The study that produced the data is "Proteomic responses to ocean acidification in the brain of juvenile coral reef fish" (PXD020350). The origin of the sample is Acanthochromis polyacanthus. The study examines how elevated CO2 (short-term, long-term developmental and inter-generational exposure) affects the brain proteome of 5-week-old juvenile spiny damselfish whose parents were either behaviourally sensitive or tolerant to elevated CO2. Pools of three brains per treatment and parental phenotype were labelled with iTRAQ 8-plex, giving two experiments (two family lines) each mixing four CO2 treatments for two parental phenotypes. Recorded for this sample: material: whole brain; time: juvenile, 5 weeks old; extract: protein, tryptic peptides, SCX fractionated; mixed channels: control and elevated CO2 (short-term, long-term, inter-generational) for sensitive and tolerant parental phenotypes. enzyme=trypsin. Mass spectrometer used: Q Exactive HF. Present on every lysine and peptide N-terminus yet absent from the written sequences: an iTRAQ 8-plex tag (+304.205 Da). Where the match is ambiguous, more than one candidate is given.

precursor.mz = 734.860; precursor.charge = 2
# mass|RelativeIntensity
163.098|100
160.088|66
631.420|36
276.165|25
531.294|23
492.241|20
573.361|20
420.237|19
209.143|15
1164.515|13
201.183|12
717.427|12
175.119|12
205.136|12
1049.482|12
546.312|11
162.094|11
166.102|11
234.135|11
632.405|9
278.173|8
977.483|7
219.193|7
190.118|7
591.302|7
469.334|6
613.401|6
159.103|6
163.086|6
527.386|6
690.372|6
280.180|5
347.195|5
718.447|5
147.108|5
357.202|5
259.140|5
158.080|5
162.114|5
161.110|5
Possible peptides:
- DGNVTADSETR [0.99]
PTMs: only the fixed ones
Formula: C51[13C]7H97N18[15N]O25
Monoisotopic mass: 1467.7108 Da
Matched intensity: 20%
Cleavages seen: 6 of 10
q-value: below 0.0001
Protein: Fascin (A0A3Q1GQQ5)
Organism: Acanthochromis polyacanthus
Observed mass: 1467.705 Da
Order not shown by the fragments: G2-N3, T5-D7, S8-E9
Assignments: y1 at 175.119, y2 at 276.165, y4 at 492.241, y10 at 1049.482, b1 at 420.237, b3 at 591.302, b4 at 690.372, b7 at 977.483, y2-NH3 at 259.140